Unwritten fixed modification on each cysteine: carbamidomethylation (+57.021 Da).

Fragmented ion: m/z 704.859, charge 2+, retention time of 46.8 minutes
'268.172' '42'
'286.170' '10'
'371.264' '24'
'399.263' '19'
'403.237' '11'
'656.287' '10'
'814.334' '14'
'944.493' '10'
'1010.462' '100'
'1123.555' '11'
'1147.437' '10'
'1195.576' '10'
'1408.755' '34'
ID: LTAIPVSAFCDSK (confidence 90%)
Mods: only the fixed ones
Molecular formula: C62H101N15O20S
Theoretical neutral mass: 1407.7068 Da
Source protein: Kynurenine--oxoglutarate transaminase 3 (Kyat3, Q71RI9)
Residues: 408-420
Protein's organism: Mus musculus
Precursor neutral mass: 1407.703 Da
Order taken from the database: L1-A3, P5-V6, S7-K13
Explained peaks:
a4+ 371.264
b4+ 399.263
y7+ 814.334
y9+ 1010.462
y10+ 1123.555

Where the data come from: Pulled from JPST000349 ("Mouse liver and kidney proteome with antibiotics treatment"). Organism: Mus musculus. The proteins underwent trypsin digestion. Run on TripleTOF 5600.